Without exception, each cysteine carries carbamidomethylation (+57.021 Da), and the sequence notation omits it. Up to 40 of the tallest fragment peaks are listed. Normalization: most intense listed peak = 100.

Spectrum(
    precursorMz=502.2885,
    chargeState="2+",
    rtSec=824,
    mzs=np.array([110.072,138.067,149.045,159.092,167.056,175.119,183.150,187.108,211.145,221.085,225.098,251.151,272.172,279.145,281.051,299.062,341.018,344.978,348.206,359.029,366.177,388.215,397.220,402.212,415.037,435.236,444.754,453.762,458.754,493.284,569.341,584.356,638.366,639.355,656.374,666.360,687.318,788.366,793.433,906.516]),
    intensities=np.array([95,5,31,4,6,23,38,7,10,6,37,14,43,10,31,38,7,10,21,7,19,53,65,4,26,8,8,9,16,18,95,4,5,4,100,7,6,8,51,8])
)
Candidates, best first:
- PLHSPSPIR 99%
Modified residues: none
Chemical formula: C45H74N14O12
Theoretical neutral mass: 1002.5611 Da
Mass error: +1.4 ppm
Bonds covered: 5 of 8
From protein: BAG family molecular chaperone regulator 3 (BAG3, O95817)
Position in protein: 286-294
Peptide ends: one end was not made by the enzyme
Identified fragments: imm(H) (110.07), y1+ (175.12), a2+ (183.15), b2+ (211.15), HS internal (225.10), LH internal (251.15), b3+ (348.21), y7-H2O++ (388.22), y7++ (397.22), b4+ (435.24), y8-H2O++ (444.75), y8++ (453.76), precursor-H2O++ (493.28), y5+ (569.34), y6-H2O+ (638.37), y6+ (656.37), y7+ (793.43), y8+ (906.52)

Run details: Organism of origin: Homo sapiens. Conditions of this sample: strain: HEK293; material: cells; genotype: BAG3-FLAG + CaMKIIβ(D-S)-Myc overexpression; extract: anti-FLAG immunoprecipitate, BAG3 gel band, trypsin digest. The peptides result from digestion with trypsin. Instrument: Q Exactive; fragmentation: HCD.